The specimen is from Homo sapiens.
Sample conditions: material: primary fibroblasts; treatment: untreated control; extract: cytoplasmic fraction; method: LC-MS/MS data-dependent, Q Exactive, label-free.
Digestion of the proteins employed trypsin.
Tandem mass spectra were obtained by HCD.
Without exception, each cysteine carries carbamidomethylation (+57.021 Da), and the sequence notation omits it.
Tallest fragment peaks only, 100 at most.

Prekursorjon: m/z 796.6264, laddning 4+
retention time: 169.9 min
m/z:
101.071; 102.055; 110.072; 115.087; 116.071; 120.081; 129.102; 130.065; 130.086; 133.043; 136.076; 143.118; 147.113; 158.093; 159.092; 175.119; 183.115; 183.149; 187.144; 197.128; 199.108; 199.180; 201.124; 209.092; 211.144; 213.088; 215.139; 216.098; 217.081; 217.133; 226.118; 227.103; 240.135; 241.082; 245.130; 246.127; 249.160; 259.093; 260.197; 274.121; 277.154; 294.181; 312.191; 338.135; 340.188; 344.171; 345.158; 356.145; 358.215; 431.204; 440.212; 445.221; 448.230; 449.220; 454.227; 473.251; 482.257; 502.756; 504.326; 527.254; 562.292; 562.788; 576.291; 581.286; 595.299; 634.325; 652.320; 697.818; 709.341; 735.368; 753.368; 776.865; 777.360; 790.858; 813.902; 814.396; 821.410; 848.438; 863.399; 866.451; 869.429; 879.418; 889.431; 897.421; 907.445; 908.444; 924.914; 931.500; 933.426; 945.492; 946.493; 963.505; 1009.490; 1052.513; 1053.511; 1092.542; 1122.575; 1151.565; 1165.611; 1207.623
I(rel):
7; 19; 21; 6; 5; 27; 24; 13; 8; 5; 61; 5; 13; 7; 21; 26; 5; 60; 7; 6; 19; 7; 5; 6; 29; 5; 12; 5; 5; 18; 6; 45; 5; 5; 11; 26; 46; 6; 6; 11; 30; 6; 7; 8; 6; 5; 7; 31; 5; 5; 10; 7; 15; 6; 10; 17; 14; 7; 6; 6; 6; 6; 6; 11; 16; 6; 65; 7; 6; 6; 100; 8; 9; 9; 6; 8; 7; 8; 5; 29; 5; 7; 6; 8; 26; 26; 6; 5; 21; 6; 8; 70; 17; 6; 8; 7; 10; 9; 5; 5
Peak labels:
- 101.07: immonium Q
- 102.06: immonium E
- 110.07: immonium H
- 120.08: immonium F
- 136.08: immonium Y
- 158.09: y1-NH3
- 159.09: immonium W
- 175.12: y1
- 183.15: int PL-CO
- 187.14: int LT-CO
- 197.13: int LT-H2O
- 199.11: int PE-CO
- 209.09: int PE-H2O
- 211.14: int PL
- 213.09: int DP
- 215.14: int LT
- 216.10: int SQ
- 217.08: int ES
- 227.10: int PE
- 241.08: int EE-H2O
- 249.16: a2
- 259.09: int EE
- 274.12: int SW
- 277.15: b2
- 294.18: int PLT-H2O
- 312.19: int PLT
- 338.14: int PEE-H2O
- 340.19: int EPL
- 344.17: y2-NH3
- 356.15: int PEE
- 431.20: y3-NH3
- 448.23: y3
- 473.25: y8-H2O²⁺
- 482.26: y8²⁺
- 527.25: b4
- 595.30: y4
- 652.32: y5
- 697.82: b12²⁺
- 753.37: y6
- 790.86: b13²⁺
- 848.44: y7-H2O
- 866.45: y7
- 924.91: b16-NH3²⁺
- 933.43: b16²⁺
- 945.49: y8-H2O
- 963.51: y8
- 1092.54: y9
Candidates, best first:
  YLYSQKESGHSNWLGDPEEPLTGFSWR | 0.99
Formula: C145H203N37O45 | Explained intensity: 67% | Species: Homo sapiens | Neutral mass: 3182.476 Da | Stretches of unproven order: Y1-L2, Y3-S4, Q5-N12, L14-D16, P17-E18, S25-W26